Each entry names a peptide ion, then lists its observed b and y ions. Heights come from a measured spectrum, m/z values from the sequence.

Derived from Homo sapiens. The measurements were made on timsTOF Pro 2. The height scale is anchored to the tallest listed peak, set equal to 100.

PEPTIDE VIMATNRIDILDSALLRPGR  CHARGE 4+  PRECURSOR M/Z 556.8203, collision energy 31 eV
213.16 21 [b2+] / 329.19 73 [y3+]
391.75 36 [y7++] / 435.27 100 [y8++]
492.78 34 [y9++] / 598.38 49 [y5+]
605.87 65 [y11++] / 663.38 76 [y12++]
711.46 31 [y6+] / 719.92 55 [y13++]
854.99 8 [y15++] / 869.53 19 [y8+]
948.54 42 [b17++]

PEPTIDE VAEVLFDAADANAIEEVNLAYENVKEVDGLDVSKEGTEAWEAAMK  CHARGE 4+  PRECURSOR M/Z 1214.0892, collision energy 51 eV
300.16 30 [b3+] / 399.22 14 [b4+]
512.31 52 [b5+] / 549.27 62 [y5+]
659.38 14 [b6+] / 735.35 34 [y6+]
774.40 100 [b7+] / 916.48 52 [b9+]
1216.58 42 [b12+] / 1399.66 55 [y25++]
1548.75 24 [y28++] / 1601.79 32 [b30++]

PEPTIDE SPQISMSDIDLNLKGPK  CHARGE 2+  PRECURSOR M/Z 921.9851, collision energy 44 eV
301.19 65 [y3+] / 313.15 100 [b3+]
426.23 89 [b4+] / 429.28 46 [y4+]
513.27 33 [b5+] / 542.37 5 [y5+]
644.31 10 [b6+] / 656.41 40 [y6+]
731.34 5 [b7+] / 769.49 28 [y7+]
846.37 5 [b8+] / 884.52 57 [y8+]
959.45 28 [b9+] / 997.60 50 [y9+]
1074.48 51 [b10+] / 1112.63 19 [y10+]
1187.56 11 [b11+] / 1199.66 62 [y11+]
1330.70 25 [y12+] / 1414.69 5 [b13+]
1417.74 44 [y13+] / 1530.82 14 [y14+]
1658.88 11 [y15+]